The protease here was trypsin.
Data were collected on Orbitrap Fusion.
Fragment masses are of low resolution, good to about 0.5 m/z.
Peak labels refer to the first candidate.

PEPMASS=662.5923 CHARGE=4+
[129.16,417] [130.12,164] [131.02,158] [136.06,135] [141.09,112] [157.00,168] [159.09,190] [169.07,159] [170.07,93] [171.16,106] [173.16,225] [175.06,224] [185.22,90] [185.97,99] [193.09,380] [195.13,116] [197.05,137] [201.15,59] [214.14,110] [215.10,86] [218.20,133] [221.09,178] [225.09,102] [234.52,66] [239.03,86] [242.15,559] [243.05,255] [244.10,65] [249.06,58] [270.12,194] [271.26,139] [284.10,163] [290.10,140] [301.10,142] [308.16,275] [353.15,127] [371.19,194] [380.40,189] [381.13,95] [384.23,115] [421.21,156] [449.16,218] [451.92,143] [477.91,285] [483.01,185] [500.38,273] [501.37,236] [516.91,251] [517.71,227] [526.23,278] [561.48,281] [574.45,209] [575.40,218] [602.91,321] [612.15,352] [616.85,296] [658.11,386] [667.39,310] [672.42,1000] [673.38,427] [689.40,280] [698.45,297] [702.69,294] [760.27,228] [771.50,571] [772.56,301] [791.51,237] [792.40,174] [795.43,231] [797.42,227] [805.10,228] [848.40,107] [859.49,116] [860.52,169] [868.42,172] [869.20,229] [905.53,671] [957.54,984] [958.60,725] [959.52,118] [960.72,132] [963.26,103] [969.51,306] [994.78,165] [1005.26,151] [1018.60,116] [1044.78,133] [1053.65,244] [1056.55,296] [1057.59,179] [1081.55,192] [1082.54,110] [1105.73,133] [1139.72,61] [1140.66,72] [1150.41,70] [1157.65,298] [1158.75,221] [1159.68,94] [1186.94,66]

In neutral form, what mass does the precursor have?
The neutral mass is 2646.340 Da, from (m/z − 1.00728) × 4.

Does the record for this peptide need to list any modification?
The answer is no.

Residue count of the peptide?
It has 25 residues.

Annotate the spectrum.
175.06 [y1], 201.15 [y3++], 500.38 [y4], 672.42 [y6], 771.50 [y7], 957.54 [y8], 1056.55 [y9], 1157.65 [y10], 698.45 [y12++], 868.42 [y15++], 969.51 [y17++], 1005.26 [y18++], 1053.65 [y19++], 129.16 [b2], 242.15 [b3], 797.42 [b9], 384.23 [y3-NH3], 1140.66 [y10-NH3], 353.15 [b4-NH3], 658.11 [precursor-H2O++++], 159.09 [imm(W)], 673.38 [y6 13C], 772.56 [y7 13C], 958.60 [y8 13C], 1057.59 [y9 13C], 1158.75 [y10 13C]

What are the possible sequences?
GALQGDPASDKPDTHTVWVGDVLIR
Probability: 99%

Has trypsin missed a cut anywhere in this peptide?
Missed sites: 0.

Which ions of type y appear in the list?
y1, y3, y4, y6, y7, y8, y9, y10, y12, y15, y17, y18 and y19.

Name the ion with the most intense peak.
The peak at m/z 672.42 is the ion y6, which here means the last 6 residues (GDVLIR), charge 1+.

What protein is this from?
FeS assembly protein SufD (MSMEI_3044, I7FLB0), residues 272 to 296.